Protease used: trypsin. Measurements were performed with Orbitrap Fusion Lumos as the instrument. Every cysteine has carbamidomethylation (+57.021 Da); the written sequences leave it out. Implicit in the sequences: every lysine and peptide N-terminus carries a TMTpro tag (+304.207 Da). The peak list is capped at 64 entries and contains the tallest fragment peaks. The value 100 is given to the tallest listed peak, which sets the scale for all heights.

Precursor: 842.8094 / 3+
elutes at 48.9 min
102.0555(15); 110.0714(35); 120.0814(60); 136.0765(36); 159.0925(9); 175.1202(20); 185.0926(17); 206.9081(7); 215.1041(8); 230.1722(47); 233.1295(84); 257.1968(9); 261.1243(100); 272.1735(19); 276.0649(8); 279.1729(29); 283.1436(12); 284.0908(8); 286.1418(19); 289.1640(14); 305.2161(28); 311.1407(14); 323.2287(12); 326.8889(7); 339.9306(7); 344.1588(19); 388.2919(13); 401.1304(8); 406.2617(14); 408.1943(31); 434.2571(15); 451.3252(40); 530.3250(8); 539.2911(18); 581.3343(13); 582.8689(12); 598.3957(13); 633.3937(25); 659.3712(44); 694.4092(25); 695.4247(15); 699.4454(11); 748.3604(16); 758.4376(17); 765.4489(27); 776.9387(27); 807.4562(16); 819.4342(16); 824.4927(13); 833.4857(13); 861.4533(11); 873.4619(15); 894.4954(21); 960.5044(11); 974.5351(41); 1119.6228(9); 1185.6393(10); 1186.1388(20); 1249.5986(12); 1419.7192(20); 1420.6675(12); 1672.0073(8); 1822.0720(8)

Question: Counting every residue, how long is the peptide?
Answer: Residues: 16.

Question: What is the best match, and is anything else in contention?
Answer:
1. EKLQGLCDLLTQTENR, 90%

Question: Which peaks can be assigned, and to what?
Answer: y8 974.5351, whole tag 305.2161, b8 2+ 776.9387, y12 1419.7192, y1 175.1202, y6 748.3604, imm E 102.0555, b1 434.2571, y2 289.1640, a1 406.2617, b9-H2O 2+ 824.4927, b9 2+ 833.4857, y10 1249.5986, b5 2+ 582.8689, y7 861.4533, b14 2+ 1119.6228